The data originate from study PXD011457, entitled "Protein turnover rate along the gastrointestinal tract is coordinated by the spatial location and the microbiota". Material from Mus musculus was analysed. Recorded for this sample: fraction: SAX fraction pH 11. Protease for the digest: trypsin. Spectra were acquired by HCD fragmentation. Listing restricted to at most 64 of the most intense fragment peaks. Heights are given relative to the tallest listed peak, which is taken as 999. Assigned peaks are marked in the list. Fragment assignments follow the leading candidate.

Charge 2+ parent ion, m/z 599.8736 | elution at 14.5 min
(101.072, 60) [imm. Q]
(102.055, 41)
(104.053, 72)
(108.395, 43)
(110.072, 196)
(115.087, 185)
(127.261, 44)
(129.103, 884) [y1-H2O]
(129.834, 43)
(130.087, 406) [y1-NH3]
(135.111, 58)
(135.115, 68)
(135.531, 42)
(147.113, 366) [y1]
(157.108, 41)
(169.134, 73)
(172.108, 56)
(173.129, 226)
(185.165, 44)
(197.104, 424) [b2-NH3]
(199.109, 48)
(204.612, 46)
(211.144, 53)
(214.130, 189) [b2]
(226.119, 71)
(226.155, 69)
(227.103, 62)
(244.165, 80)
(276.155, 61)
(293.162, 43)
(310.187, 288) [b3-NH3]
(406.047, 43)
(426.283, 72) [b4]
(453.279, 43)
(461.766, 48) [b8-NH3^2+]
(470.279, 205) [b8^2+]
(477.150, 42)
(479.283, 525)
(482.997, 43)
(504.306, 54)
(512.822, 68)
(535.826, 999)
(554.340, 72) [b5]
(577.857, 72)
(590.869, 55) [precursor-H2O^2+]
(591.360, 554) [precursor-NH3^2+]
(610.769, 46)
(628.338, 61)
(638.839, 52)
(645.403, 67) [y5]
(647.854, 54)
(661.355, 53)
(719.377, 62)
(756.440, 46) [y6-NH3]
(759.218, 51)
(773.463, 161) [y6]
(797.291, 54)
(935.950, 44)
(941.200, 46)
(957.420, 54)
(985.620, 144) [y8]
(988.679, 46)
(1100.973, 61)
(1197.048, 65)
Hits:
* GRLVQTQRLK (prob. 99%)
Modifications: none; Chemical formula: C51H95N19O14; Theoretical neutral mass: 1197.7306 Da; Precursor mass error: +1.7 ppm; Explained intensity: 48%; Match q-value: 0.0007; Neutral mass: 1197.733 Da